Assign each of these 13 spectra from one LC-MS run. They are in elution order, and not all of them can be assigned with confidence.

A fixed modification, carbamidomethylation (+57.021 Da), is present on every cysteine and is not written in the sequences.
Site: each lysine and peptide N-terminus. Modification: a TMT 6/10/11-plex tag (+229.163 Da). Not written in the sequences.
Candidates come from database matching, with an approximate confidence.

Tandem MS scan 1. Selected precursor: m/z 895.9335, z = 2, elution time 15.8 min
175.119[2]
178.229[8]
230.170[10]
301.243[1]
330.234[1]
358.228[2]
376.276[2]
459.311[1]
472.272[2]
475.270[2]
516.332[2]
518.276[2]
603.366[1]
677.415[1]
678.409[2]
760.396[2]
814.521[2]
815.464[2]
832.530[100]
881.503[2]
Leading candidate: QNYH(+15.99)QDSEAAINR
Estimated probability: 35%
Other candidates: something else (65%)
Ions assigned:
175.119[2] y1
178.229[8] unknown
230.170[10] cleaved tag
301.243[1] unknown
330.234[1] a1
358.228[2] b1
376.276[2] unknown
459.311[1] unknown
472.272[2] b2
475.270[2] unknown
516.332[2] unknown
518.276[2] unknown
603.366[1] unknown
677.415[1] unknown
678.409[2] unknown
760.396[2] y7
814.521[2] unknown
815.464[2] unknown
832.530[100] unknown
881.503[2] unknown

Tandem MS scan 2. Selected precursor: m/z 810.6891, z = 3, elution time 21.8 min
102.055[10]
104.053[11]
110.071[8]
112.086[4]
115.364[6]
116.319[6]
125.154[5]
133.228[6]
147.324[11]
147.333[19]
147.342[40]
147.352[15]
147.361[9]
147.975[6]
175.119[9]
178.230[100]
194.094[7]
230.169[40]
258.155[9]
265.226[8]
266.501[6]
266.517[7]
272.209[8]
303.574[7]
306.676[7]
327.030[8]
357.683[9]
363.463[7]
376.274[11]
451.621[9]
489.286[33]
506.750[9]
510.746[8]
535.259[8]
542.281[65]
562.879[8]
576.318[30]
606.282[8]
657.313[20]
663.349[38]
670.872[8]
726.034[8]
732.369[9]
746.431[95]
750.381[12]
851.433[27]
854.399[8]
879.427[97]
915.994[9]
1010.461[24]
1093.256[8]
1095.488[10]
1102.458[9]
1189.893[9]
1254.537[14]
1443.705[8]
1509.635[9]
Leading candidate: TSASSSEMEDGPSGRDHFM(+15.99)R selected as M+1
Estimated probability: 80%
Other candidates: TSASSSEMEDGPSGRDH(+15.99)FMR selected as M+1 (5%); something else (15%)
Ions assigned (first sequence):
102.055[10] immonium E
104.053[11] immonium M
110.071[8] immonium H
112.086[4] immonium R-NH3
115.364[6] unknown
116.319[6] unknown
125.154[5] unknown
133.228[6] unknown
147.324[11] unknown
147.333[19] unknown
147.342[40] unknown
147.352[15] unknown
147.361[9] unknown
147.975[6] unknown
175.119[9] y1
178.230[100] unknown
194.094[7] unknown
230.169[40] cleaved tag
258.155[9] y2-CH4SO
265.226[8] unknown
266.501[6] unknown
266.517[7] unknown
272.209[8] unknown
303.574[7] unknown
306.676[7] unknown
327.030[8] unknown
357.683[9] unknown
363.463[7] unknown
376.274[11] unknown
451.621[9] unknown
489.286[33] b3
506.750[9] unknown
510.746[8] unknown
535.259[8] unknown
542.281[65] y4-CH4SO
562.879[8] unknown
576.318[30] b4
606.282[8] y4
657.313[20] y5-CH4SO
663.349[38] b5
670.872[8] unknown
726.034[8] unknown
732.369[9] b6-H2O
746.431[95] unknown
750.381[12] b6
851.433[27] a7
854.399[8] unknown
879.427[97] b7
915.994[9] unknown
1010.461[24] b8
1093.256[8] unknown
1095.488[10] unknown
1102.458[9] unknown
1189.893[9] unknown
1254.537[14] b10
1443.705[8] unknown
1509.635[9] unknown

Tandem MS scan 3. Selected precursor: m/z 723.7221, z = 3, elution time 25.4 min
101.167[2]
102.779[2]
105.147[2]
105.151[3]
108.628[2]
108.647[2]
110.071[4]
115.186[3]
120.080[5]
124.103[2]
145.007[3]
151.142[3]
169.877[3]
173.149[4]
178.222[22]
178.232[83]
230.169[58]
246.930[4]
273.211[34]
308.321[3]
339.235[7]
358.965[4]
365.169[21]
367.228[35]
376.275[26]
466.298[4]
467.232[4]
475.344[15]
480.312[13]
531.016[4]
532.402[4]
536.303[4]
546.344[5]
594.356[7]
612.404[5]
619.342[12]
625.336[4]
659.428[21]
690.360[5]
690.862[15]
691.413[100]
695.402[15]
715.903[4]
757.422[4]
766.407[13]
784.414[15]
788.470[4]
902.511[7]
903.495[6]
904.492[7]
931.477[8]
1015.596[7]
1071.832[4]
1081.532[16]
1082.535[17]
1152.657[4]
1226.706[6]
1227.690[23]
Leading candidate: HVSSGSFPPSTNEHVK selected as M+1
Estimated probability: 90%
Other candidates: none
Ions assigned:
101.167[2] unknown
102.779[2] unknown
105.147[2] unknown
105.151[3] unknown
108.628[2] unknown
108.647[2] unknown
110.071[4] immonium H
115.186[3] unknown
120.080[5] immonium F
124.103[2] unknown
145.007[3] unknown
151.142[3] unknown
169.877[3] unknown
173.149[4] unknown
178.222[22] unknown
178.232[83] unknown
230.169[58] cleaved tag
246.930[4] unknown
273.211[34] unknown
308.321[3] unknown
339.235[7] a1
358.965[4] unknown
365.169[21] unknown
367.228[35] b1
376.275[26] y1
466.298[4] b2
467.232[4] unknown
475.344[15] y2
480.312[13] unknown
531.016[4] unknown
532.402[4] unknown
536.303[4] unknown
546.344[5] unknown
594.356[7] unknown
612.404[5] y3
619.342[12] y9++
625.336[4] unknown
659.428[21] unknown
690.360[5] unknown
690.862[15] unknown
691.413[100] unknown
695.402[15] unknown
715.903[4] unknown
757.422[4] unknown
766.407[13] b6-H2O
784.414[15] b6
788.470[4] unknown
902.511[7] unknown
903.495[6] unknown
904.492[7] unknown
931.477[8] b7
1015.596[7] unknown
1071.832[4] unknown
1081.532[16] unknown
1082.535[17] unknown
1152.657[4] unknown
1226.706[6] unknown
1227.690[23] unknown

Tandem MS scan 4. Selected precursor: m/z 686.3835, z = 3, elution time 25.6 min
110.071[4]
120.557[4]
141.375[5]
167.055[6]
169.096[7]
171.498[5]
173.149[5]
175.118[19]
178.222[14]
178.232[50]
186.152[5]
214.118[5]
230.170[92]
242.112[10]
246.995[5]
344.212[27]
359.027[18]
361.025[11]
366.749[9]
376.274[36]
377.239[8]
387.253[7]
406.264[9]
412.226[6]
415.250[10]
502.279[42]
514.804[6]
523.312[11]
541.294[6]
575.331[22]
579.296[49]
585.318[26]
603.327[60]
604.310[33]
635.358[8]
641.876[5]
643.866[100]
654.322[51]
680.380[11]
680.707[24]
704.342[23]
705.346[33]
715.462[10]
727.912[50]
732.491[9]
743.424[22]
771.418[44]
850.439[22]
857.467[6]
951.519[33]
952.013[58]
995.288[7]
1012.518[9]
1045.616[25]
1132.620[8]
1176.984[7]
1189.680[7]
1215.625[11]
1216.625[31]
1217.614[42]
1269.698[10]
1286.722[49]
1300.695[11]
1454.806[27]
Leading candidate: NASTPAPGSP(+15.99)AESLRK
Estimated probability: 70%
Other candidates: something else (30%)
Ions assigned:
110.071[4] unknown
120.557[4] unknown
141.375[5] unknown
167.055[6] unknown
169.096[7] int PA
171.498[5] unknown
173.149[5] unknown
175.118[19] unknown
178.222[14] unknown
178.232[50] unknown
186.152[5] unknown
214.118[5] unknown
230.170[92] cleaved tag
242.112[10] int PGS
246.995[5] unknown
344.212[27] b1
359.027[18] unknown
361.025[11] unknown
366.749[9] y4++
376.274[36] y1
377.239[8] unknown
387.253[7] a2
406.264[9] unknown
412.226[6] unknown
415.250[10] b2
502.279[42] b3
514.804[6] y7-NH3++
523.312[11] y7++
541.294[6] unknown
575.331[22] a4
579.296[49] unknown
585.318[26] b4-H2O
603.327[60] b4
604.310[33] unknown
635.358[8] y10-NH3++
641.876[5] unknown
643.866[100] y10++
654.322[51] unknown
680.380[11] p-H2O+++
680.707[24] p-NH3+++
704.342[23] unknown
705.346[33] unknown
715.462[10] y4-NH3
727.912[50] y12++
732.491[9] y4
743.424[22] a6
771.418[44] b6
850.439[22] unknown
857.467[6] y15++
951.519[33] unknown
952.013[58] unknown
995.288[7] unknown
1012.518[9] b9
1045.616[25] y7
1132.620[8] unknown
1176.984[7] unknown
1189.680[7] y9
1215.625[11] unknown
1216.625[31] unknown
1217.614[42] unknown
1269.698[10] y10-NH3
1286.722[49] y10
1300.695[11] unknown
1454.806[27] y12

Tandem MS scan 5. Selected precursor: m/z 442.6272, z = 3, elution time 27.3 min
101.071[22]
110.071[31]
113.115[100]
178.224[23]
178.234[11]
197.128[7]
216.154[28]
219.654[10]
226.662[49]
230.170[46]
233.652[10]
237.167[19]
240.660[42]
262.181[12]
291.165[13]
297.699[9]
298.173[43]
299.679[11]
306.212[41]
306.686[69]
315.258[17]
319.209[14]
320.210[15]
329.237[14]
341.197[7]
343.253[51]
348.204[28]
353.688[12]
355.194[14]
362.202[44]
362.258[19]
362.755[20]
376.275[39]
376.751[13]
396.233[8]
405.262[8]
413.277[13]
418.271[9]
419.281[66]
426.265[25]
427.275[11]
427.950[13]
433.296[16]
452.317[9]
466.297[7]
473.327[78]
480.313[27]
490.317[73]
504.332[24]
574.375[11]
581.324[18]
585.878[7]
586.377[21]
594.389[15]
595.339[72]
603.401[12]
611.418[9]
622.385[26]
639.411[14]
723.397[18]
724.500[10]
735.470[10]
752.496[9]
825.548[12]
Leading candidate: RGPVLTPK
Estimated probability: 95%
Other candidates: none
Ions assigned:
101.071[22] unknown
110.071[31] unknown
113.115[100] unknown
178.224[23] unknown
178.234[11] unknown
197.128[7] unknown
216.154[28] unknown
219.654[10] unknown
226.662[49] unknown
230.170[46] cleaved tag
233.652[10] unknown
237.167[19] y2++
240.660[42] unknown
262.181[12] unknown
291.165[13] unknown
297.699[9] unknown
298.173[43] unknown
299.679[11] unknown
306.212[41] unknown
306.686[69] unknown
315.258[17] unknown
319.209[14] unknown
320.210[15] b4++
329.237[14] unknown
341.197[7] unknown
343.253[51] unknown
348.204[28] unknown
353.688[12] unknown
355.194[14] unknown
362.202[44] unknown
362.258[19] unknown
362.755[20] unknown
376.275[39] y1
376.751[13] b5++
396.233[8] unknown
405.262[8] unknown
413.277[13] unknown
418.271[9] b6-H2O++
419.281[66] unknown
426.265[25] b2-NH3
427.275[11] b6++
427.950[13] unknown
433.296[16] unknown
452.317[9] unknown
466.297[7] unknown
473.327[78] y2
480.313[27] unknown
490.317[73] unknown
504.332[24] unknown
574.375[11] y3
581.324[18] unknown
585.878[7] unknown
586.377[21] unknown
594.389[15] unknown
595.339[72] unknown
603.401[12] unknown
611.418[9] a4
622.385[26] b4-NH3
639.411[14] b4
723.397[18] unknown
724.500[10] a5
735.470[10] b5-NH3
752.496[9] b5
825.548[12] unknown

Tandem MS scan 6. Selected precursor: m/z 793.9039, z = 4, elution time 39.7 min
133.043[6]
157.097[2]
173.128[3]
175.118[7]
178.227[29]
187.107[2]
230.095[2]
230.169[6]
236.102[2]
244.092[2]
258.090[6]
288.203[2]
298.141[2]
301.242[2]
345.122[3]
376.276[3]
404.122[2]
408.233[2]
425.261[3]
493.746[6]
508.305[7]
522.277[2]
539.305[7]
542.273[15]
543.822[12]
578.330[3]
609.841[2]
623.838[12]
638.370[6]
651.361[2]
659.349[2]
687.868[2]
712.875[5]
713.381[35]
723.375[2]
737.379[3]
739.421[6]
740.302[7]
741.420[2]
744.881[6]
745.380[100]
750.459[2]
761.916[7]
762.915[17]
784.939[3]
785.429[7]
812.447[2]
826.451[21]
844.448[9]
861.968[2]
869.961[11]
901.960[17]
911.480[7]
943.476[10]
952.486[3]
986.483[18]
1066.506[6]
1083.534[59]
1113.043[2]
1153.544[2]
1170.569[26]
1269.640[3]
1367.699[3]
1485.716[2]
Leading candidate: M(+31.99)KPPAACAGDVVDTVSPCSTVNHLR
Estimated probability: 90%
Other candidates: none
Ions assigned:
133.043[6] immonium C(cam)
157.097[2] unknown
173.128[3] unknown
175.118[7] y1
178.227[29] unknown
187.107[2] int VS
230.095[2] int PC-CO
230.169[6] cleaved tag
236.102[2] unknown
244.092[2] int AGD
258.090[6] int PC
288.203[2] y2
298.141[2] unknown
301.242[2] unknown
345.122[3] int SPC
376.276[3] unknown
404.122[2] int CAGD
408.233[2] y3-NH3
425.261[3] y3
493.746[6] y8++
508.305[7] b5++
522.277[2] y4-NH3
539.305[7] y4
542.273[15] y9++
543.822[12] b6++
578.330[3] unknown
609.841[2] unknown
623.838[12] b7++
638.370[6] y5
651.361[2] unknown
659.349[2] unknown
687.868[2] b9++
712.875[5] unknown
713.381[35] unknown
723.375[2] unknown
737.379[3] unknown
739.421[6] y6
740.302[7] unknown
741.420[2] unknown
744.881[6] unknown
745.380[100] b10++
750.459[2] b2
761.916[7] unknown
762.915[17] unknown
784.939[3] unknown
785.429[7] unknown
812.447[2] unknown
826.451[21] y7
844.448[9] b12++
861.968[2] unknown
869.961[11] unknown
901.960[17] b13++
911.480[7] unknown
943.476[10] b14-H2O++
952.486[3] b14++
986.483[18] y8
1066.506[6] y9-NH3
1083.534[59] y9
1113.043[2] unknown
1153.544[2] y10-NH3
1170.569[26] y10
1269.640[3] y11
1367.699[3] unknown
1485.716[2] y13

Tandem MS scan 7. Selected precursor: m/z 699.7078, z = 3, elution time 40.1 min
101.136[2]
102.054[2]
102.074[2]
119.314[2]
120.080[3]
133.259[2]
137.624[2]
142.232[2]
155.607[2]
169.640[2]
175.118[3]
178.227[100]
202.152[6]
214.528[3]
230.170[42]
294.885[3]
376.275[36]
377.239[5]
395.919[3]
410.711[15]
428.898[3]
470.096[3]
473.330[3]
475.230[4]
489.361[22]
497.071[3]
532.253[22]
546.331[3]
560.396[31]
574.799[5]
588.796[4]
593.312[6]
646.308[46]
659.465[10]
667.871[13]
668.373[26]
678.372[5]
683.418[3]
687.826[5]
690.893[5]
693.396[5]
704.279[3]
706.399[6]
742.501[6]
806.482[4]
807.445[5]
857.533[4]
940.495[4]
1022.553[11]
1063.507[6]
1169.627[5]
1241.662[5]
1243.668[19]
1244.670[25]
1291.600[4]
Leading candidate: RW(+31.99)TDENIDM(+15.99)VALK
Estimated probability: 85%
Other candidates: something else (15%)
Ions assigned:
101.136[2] unknown
102.054[2] immonium E
102.074[2] unknown
119.314[2] unknown
120.080[3] unknown
133.259[2] unknown
137.624[2] unknown
142.232[2] unknown
155.607[2] unknown
169.640[2] unknown
175.118[3] unknown
178.227[100] unknown
202.152[6] unknown
214.528[3] unknown
230.170[42] cleaved tag
294.885[3] unknown
376.275[36] y1
377.239[5] unknown
395.919[3] unknown
410.711[15] b4++
428.898[3] unknown
470.096[3] unknown
473.330[3] unknown
475.230[4] b5++
489.361[22] y2
497.071[3] unknown
532.253[22] b6++
546.331[3] unknown
560.396[31] y3
574.799[5] unknown
588.796[4] b7++
593.312[6] unknown
646.308[46] b8++
659.465[10] y4
667.871[13] unknown
668.373[26] unknown
678.372[5] p-CH4SO+++
683.418[3] unknown
687.826[5] unknown
690.893[5] unknown
693.396[5] unknown
704.279[3] unknown
706.399[6] unknown
742.501[6] y5-CH4SO
806.482[4] unknown
807.445[5] unknown
857.533[4] y6-CH4SO
940.495[4] unknown
1022.553[11] unknown
1063.507[6] b6
1169.627[5] unknown
1241.662[5] unknown
1243.668[19] unknown
1244.670[25] unknown
1291.600[4] b8

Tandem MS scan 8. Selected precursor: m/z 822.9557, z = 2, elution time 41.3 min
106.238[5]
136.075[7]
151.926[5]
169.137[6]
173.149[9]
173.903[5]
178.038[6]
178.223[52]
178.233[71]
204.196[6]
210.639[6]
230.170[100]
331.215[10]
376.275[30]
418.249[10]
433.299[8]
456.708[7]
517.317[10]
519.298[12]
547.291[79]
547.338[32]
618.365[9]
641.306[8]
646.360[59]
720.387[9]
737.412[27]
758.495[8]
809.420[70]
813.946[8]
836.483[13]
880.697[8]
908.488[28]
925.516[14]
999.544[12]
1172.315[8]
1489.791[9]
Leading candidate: TSEVYVW(+3.99)GGGK
Estimated probability: 90%
Other candidates: none
Ions assigned:
106.238[5] unknown
136.075[7] immonium Y
151.926[5] unknown
169.137[6] unknown
173.149[9] unknown
173.903[5] unknown
178.038[6] unknown
178.223[52] unknown
178.233[71] unknown
204.196[6] unknown
210.639[6] unknown
230.170[100] cleaved tag
331.215[10] b1
376.275[30] y1
418.249[10] b2
433.299[8] y2
456.708[7] unknown
517.317[10] unknown
519.298[12] a3
547.291[79] b3
547.338[32] y4
618.365[9] a4
641.306[8] unknown
646.360[59] b4
720.387[9] y5-NH3
737.412[27] y5
758.495[8] unknown
809.420[70] b5
813.946[8] p-H2O++
836.483[13] y6
880.697[8] unknown
908.488[28] b6
925.516[14] unknown
999.544[12] y7
1172.315[8] unknown
1489.791[9] unknown

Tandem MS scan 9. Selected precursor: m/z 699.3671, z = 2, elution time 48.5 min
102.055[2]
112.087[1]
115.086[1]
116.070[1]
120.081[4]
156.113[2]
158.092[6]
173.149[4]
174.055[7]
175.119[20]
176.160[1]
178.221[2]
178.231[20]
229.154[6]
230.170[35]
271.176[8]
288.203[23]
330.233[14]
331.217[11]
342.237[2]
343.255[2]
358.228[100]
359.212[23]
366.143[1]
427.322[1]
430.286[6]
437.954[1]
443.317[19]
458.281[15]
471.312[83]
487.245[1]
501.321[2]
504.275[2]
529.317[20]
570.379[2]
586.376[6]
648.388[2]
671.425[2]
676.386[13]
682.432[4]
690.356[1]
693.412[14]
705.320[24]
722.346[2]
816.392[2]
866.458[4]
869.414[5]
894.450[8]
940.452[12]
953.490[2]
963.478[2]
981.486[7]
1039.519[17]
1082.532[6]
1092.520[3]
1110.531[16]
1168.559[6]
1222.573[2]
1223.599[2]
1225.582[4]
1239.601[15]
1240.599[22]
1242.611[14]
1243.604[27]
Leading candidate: EVAFW(+31.99)SELR
Estimated probability: 90%
Other candidates: none
Ions assigned:
102.055[2] immonium E
112.087[1] immonium R-NH3
115.086[1] unknown
116.070[1] unknown
120.081[4] immonium F
156.113[2] unknown
158.092[6] y1-NH3
173.149[4] unknown
174.055[7] unknown
175.119[20] y1
176.160[1] unknown
178.221[2] unknown
178.231[20] unknown
229.154[6] unknown
230.170[35] cleaved tag
271.176[8] y2-NH3
288.203[23] y2
330.233[14] unknown
331.217[11] a1
342.237[2] unknown
343.255[2] unknown
358.228[100] unknown
359.212[23] b1
366.143[1] unknown
427.322[1] unknown
430.286[6] a2
437.954[1] unknown
443.317[19] unknown
458.281[15] b2
471.312[83] unknown
487.245[1] y4-NH3
501.321[2] a3
504.275[2] y4
529.317[20] b3
570.379[2] unknown
586.376[6] unknown
648.388[2] a4
671.425[2] unknown
676.386[13] b4
682.432[4] unknown
690.356[1] p-H2O++
693.412[14] unknown
705.320[24] y5-NH3
722.346[2] y5
816.392[2] unknown
866.458[4] a5
869.414[5] y6
894.450[8] b5
940.452[12] y7
953.490[2] a6
963.478[2] b6-H2O
981.486[7] b6
1039.519[17] y8
1082.532[6] a7
1092.520[3] b7-H2O
1110.531[16] b7
1168.559[6] unknown
1222.573[2] unknown
1223.599[2] unknown
1225.582[4] unknown
1239.601[15] unknown
1240.599[22] unknown
1242.611[14] unknown
1243.604[27] unknown

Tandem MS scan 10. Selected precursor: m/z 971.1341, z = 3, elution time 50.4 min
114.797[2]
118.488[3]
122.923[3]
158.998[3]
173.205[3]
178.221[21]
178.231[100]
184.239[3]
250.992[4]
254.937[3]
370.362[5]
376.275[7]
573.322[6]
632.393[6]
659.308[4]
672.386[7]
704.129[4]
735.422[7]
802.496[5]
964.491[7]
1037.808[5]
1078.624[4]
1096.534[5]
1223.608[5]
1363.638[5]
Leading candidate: ASSFLDNCVTDM(+15.99)CSFQGLQQK selected as M+1
Estimated probability: 90%
Other candidates: none
Ions assigned:
114.797[2] unknown
118.488[3] unknown
122.923[3] unknown
158.998[3] unknown
173.205[3] unknown
178.221[21] unknown
178.231[100] unknown
184.239[3] unknown
250.992[4] unknown
254.937[3] unknown
370.362[5] unknown
376.275[7] y1
573.322[6] unknown
632.393[6] y3
659.308[4] unknown
672.386[7] unknown
704.129[4] unknown
735.422[7] b5
802.496[5] y5
964.491[7] b7
1037.808[5] unknown
1078.624[4] unknown
1096.534[5] unknown
1223.608[5] unknown
1363.638[5] unknown

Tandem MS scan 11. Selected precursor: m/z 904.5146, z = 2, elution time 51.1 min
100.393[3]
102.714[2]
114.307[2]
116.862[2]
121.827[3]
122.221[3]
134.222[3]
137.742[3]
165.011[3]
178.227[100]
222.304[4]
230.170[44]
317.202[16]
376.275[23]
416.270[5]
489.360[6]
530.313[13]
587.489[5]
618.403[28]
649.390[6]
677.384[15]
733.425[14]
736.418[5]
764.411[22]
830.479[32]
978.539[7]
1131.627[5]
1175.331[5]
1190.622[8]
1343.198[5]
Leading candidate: SVNFSLTPN(+0.98)EIK
Estimated probability: 99%
Other candidates: none
Ions assigned:
100.393[3] unknown
102.714[2] unknown
114.307[2] unknown
116.862[2] unknown
121.827[3] unknown
122.221[3] unknown
134.222[3] unknown
137.742[3] unknown
165.011[3] unknown
178.227[100] unknown
222.304[4] unknown
230.170[44] cleaved tag
317.202[16] b1
376.275[23] y1
416.270[5] b2
489.360[6] y2
530.313[13] b3
587.489[5] unknown
618.403[28] y3
649.390[6] a4
677.384[15] b4
733.425[14] y4
736.418[5] a5
764.411[22] b5
830.479[32] y5
978.539[7] b7
1131.627[5] unknown
1175.331[5] unknown
1190.622[8] b9
1343.198[5] unknown

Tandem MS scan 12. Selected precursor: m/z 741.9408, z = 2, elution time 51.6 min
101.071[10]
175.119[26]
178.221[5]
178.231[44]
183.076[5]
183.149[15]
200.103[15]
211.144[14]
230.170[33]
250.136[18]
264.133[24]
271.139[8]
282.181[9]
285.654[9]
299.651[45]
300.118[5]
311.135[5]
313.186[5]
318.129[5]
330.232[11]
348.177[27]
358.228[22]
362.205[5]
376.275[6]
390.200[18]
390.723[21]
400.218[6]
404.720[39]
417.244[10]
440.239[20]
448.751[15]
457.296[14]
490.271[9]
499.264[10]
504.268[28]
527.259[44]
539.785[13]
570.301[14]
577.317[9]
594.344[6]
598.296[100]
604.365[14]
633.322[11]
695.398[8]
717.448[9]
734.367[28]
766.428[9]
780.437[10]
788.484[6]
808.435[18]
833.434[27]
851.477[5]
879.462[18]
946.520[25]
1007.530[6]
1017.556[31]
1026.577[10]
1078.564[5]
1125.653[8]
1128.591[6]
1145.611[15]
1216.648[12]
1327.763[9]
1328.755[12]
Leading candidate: QVFLATW(+31.99)K
Estimated probability: 40%
Other candidates: something else (60%)
Ions assigned:
101.071[10] immonium Q
175.119[26] unknown
178.221[5] unknown
178.231[44] unknown
183.076[5] unknown
183.149[15] unknown
200.103[15] unknown
211.144[14] unknown
230.170[33] cleaved tag
250.136[18] unknown
264.133[24] unknown
271.139[8] unknown
282.181[9] unknown
285.654[9] unknown
299.651[45] unknown
300.118[5] unknown
311.135[5] unknown
313.186[5] unknown
318.129[5] unknown
330.232[11] a1
348.177[27] unknown
358.228[22] b1
362.205[5] unknown
376.275[6] y1
390.200[18] unknown
390.723[21] unknown
400.218[6] unknown
404.720[39] unknown
417.244[10] unknown
440.239[20] unknown
448.751[15] unknown
457.296[14] b2
490.271[9] unknown
499.264[10] unknown
504.268[28] unknown
527.259[44] unknown
539.785[13] unknown
570.301[14] unknown
577.317[9] y2-NH3
594.344[6] y2
598.296[100] unknown
604.365[14] b3
633.322[11] unknown
695.398[8] y3
717.448[9] b4
734.367[28] unknown
766.428[9] y4
780.437[10] unknown
788.484[6] b5
808.435[18] unknown
833.434[27] unknown
851.477[5] unknown
879.462[18] unknown
946.520[25] unknown
1007.530[6] unknown
1017.556[31] unknown
1026.577[10] y6
1078.564[5] unknown
1125.653[8] y7
1128.591[6] unknown
1145.611[15] unknown
1216.648[12] unknown
1327.763[9] unknown
1328.755[12] unknown

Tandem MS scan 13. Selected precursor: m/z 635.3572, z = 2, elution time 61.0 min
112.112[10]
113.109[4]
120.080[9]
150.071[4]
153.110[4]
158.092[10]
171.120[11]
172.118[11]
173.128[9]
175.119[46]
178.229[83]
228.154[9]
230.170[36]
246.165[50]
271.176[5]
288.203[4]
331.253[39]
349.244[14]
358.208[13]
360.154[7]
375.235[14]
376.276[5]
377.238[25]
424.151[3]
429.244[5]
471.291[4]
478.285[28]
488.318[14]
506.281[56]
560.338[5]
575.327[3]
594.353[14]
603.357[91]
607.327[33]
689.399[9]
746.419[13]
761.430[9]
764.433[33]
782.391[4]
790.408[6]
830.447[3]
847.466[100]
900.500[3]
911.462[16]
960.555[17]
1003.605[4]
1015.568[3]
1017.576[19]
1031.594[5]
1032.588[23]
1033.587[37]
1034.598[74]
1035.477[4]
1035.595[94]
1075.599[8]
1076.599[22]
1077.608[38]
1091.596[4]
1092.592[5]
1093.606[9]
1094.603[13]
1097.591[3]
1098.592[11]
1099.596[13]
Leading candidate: IM(+31.99)EFLSLR
Estimated probability: 90%
Other candidates: none
Ions assigned:
112.112[10] unknown
113.109[4] unknown
120.080[9] immonium F
150.071[4] unknown
153.110[4] unknown
158.092[10] y1-NH3
171.120[11] unknown
172.118[11] unknown
173.128[9] unknown
175.119[46] y1
178.229[83] unknown
228.154[9] unknown
230.170[36] cleaved tag
246.165[50] unknown
271.176[5] y2-NH3
288.203[4] y2
331.253[39] unknown
349.244[14] unknown
358.208[13] y3-NH3
360.154[7] unknown
375.235[14] y3
376.276[5] unknown
377.238[25] unknown
424.151[3] unknown
429.244[5] unknown
471.291[4] y4-NH3
478.285[28] a2
488.318[14] y4
506.281[56] b2
560.338[5] unknown
575.327[3] unknown
594.353[14] unknown
603.357[91] unknown
607.327[33] a3
689.399[9] unknown
746.419[13] y6-H2O
761.430[9] unknown
764.433[33] y6
782.391[4] b4
790.408[6] unknown
830.447[3] unknown
847.466[100] unknown
900.500[3] unknown
911.462[16] unknown
960.555[17] unknown
1003.605[4] unknown
1015.568[3] unknown
1017.576[19] unknown
1031.594[5] unknown
1032.588[23] unknown
1033.587[37] unknown
1034.598[74] unknown
1035.477[4] unknown
1035.595[94] unknown
1075.599[8] unknown
1076.599[22] unknown
1077.608[38] unknown
1091.596[4] unknown
1092.592[5] unknown
1093.606[9] unknown
1094.603[13] unknown
1097.591[3] unknown
1098.592[11] unknown
1099.596[13] unknown

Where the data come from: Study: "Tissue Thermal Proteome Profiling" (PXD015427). The sample was taken from Rattus norvegicus. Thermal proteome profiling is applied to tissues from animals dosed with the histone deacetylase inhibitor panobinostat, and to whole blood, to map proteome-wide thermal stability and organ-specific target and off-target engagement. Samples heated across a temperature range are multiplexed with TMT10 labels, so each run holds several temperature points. Digested with trypsin. These are HCD spectra acquired on Q Exactive.